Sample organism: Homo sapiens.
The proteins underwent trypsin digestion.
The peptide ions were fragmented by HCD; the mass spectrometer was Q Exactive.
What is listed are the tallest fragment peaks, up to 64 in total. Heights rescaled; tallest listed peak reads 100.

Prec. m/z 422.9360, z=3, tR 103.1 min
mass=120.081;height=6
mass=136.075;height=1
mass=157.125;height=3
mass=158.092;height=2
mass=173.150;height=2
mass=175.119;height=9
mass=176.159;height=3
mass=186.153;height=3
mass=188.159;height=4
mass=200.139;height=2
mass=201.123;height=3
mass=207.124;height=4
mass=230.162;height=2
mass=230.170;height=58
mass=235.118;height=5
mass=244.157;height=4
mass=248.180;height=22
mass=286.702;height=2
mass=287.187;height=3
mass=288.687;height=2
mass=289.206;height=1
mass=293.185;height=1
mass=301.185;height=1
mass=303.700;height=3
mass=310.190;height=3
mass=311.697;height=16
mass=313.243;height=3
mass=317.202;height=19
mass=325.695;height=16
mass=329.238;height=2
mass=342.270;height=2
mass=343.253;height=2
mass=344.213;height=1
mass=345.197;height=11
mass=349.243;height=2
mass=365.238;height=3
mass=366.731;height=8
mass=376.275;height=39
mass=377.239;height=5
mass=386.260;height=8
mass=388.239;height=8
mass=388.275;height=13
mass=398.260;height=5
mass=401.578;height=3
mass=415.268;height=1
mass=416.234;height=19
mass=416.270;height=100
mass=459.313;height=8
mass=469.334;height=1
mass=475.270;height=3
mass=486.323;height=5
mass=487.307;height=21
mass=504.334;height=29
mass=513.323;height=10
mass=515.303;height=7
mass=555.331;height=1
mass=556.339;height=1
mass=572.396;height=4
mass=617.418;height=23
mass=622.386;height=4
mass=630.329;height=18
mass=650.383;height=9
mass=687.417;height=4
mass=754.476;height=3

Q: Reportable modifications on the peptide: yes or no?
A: Yes. Modification list: a TMT 6/10/11-plex tag on the N-terminus and a TMT 6/10/11-plex tag on K7.

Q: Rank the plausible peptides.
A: (tmt)-SVPHLQK(tmt)
Estimated confidence: 99%

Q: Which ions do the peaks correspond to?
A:
internal PH-CO 207.124
intact tag 230.170
internal PH 235.118
y2-NH3++ 244.157
a1 289.206
b1 317.202
b4++ 325.695
y1 376.275
a2 388.275
b2-H2O 398.260
b2 416.270
y2-H2O 486.323
y2-NH3 487.307
y2 504.334
b3 513.323
y3 617.418
a4 622.386
b4 650.383
y4 754.476

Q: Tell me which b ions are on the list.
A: b1, b2, b3 and b4.

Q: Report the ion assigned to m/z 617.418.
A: m/z 617.418 is identified as y3, representing the last 3 residues (LQK), charge 1+.

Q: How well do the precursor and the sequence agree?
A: We calculate m/z 422.9360, so the error is 0.0 ppm.